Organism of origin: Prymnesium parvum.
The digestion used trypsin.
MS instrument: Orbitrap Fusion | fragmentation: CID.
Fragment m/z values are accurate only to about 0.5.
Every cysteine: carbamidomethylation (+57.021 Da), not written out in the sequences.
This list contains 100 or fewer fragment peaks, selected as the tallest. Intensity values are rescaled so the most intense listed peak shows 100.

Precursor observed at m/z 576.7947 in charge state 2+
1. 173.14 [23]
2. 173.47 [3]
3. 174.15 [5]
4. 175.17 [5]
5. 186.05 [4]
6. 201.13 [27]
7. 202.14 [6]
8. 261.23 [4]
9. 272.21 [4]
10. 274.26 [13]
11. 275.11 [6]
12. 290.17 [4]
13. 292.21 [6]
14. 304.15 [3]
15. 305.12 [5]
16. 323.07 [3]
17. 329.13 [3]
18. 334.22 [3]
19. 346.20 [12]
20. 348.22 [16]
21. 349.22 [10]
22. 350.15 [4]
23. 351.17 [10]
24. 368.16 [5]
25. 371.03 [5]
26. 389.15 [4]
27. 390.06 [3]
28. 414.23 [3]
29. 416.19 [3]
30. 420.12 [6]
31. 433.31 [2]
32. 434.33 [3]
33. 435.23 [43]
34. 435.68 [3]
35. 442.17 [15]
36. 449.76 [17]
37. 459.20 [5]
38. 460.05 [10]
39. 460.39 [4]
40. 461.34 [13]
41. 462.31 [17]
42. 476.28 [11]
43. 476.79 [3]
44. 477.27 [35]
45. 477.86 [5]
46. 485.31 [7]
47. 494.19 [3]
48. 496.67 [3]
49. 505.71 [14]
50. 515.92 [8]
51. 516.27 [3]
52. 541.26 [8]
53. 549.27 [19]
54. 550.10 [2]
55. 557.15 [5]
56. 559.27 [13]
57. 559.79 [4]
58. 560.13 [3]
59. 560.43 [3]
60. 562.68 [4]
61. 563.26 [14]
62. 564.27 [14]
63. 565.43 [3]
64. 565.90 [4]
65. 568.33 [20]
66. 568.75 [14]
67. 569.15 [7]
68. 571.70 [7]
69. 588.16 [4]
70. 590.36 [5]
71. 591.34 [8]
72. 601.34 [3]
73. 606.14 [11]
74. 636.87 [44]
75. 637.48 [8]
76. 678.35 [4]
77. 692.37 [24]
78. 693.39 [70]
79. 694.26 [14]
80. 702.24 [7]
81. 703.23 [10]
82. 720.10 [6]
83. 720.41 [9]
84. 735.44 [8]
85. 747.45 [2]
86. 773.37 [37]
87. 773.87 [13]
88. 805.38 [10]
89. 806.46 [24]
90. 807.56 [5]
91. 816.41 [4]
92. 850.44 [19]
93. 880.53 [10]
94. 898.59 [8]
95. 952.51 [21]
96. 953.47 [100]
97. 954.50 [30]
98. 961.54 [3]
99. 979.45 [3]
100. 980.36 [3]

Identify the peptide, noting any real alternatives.
1. TVFIESSDVR 0.99

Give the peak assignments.
173.14 = a_2, 175.17 = y_1, 201.13 = b_2, 274.26 = y_2, 348.22 = b_3, 389.15 = y_3, 433.31 = a_4, 461.34 = b_4, 476.28 = y_4, 563.26 = y_5, 590.36 = b_5, 692.37 = y_6, 805.38 = y_7, 952.51 = y_8

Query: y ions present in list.
y1, y2, y3, y4, y5, y6, y7 and y8.

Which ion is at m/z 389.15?
Peak at m/z 389.15, assigned y_3: the last 3 residues (DVR), charge 1+.